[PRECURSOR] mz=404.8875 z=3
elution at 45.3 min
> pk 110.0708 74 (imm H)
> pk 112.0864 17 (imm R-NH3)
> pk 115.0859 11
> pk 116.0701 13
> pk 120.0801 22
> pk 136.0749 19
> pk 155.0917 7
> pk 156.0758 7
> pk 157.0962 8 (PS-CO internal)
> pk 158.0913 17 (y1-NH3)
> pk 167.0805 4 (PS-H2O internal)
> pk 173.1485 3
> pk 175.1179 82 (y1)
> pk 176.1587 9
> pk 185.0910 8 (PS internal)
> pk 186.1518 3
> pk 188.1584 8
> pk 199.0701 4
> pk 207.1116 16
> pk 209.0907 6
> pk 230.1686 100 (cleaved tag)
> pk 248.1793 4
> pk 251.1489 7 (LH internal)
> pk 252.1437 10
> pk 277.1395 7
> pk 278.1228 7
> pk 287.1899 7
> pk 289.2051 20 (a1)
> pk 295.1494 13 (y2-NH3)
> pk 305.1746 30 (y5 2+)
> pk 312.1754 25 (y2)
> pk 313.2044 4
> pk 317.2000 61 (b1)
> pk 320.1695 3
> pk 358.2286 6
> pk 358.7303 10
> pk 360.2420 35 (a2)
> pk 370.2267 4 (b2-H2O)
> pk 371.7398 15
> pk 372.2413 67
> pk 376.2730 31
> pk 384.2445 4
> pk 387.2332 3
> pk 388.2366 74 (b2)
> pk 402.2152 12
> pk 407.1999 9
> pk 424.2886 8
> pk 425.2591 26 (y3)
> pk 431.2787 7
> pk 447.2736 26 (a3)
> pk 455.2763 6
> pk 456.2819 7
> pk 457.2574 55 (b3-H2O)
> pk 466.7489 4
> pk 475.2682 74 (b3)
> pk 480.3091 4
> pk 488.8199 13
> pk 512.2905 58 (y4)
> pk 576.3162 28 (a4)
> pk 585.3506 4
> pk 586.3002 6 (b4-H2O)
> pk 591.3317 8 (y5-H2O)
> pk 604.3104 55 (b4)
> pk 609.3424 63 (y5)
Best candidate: [TMT6plex]-SASEPSLHR
Confidence in the match: confident, 99%
Mods: a TMT 6/10/11-plex tag on the N-terminus; Formula: C48[13C]4H86N15[15N]O17; Precursor mass error: -4.5 ppm; Intensity explained: 72%; Bonds covered: 8 of 8; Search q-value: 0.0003

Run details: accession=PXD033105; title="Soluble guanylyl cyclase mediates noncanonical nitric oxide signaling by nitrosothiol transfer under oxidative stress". Species listed for the study: Mus musculus and Rattus norvegicus. Digestion protease: trypsin. Recorded on Q Exactive HF.